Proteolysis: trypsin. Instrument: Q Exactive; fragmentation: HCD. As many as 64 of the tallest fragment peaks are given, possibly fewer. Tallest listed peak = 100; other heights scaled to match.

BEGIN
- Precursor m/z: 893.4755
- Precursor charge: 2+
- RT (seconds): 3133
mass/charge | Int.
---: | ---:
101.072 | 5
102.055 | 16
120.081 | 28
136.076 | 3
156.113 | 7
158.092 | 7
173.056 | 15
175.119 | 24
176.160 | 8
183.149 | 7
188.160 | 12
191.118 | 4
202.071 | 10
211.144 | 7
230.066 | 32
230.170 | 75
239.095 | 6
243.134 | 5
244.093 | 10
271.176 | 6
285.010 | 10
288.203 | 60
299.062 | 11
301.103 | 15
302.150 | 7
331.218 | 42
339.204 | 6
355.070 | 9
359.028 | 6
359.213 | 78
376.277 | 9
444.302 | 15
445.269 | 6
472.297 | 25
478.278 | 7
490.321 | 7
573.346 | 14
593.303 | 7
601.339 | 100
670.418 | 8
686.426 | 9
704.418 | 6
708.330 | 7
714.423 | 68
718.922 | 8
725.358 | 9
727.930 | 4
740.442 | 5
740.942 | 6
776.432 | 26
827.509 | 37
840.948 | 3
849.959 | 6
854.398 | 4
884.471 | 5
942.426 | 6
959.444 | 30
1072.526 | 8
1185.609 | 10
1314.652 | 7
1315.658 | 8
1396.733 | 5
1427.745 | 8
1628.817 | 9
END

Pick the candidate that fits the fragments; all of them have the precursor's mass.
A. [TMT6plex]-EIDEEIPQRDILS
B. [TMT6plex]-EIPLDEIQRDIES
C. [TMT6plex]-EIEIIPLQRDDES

The answer is C. The b and y ions that match come to 5 for A, 6 for B and 14 for C.

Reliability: confident
Fragment assignments: 101.072 (imm. Q); 102.055 (imm. E); 183.149 (internal IP-28); 211.144 (internal IP); 230.170 (cleaved tag); 243.134 (internal IE); 331.218 (a1); 339.204 (internal PLQ); 359.213 (b1); 444.302 (a2); 472.297 (b2); 573.346 (a3); 593.303 (y10^2); 601.339 (b3); 686.426 (a4); 714.423 (b4); 718.922 (b10^2); 725.358 (internal PLQRDD); 776.432 (b11^2); 827.509 (b5); 840.948 (b12^2); 884.471 (parent-18^2); 959.444 (y8); 1072.526 (y9); 1185.609 (y10); 1314.652 (y11); 1315.658 (y11 isotope); 1427.745 (y12)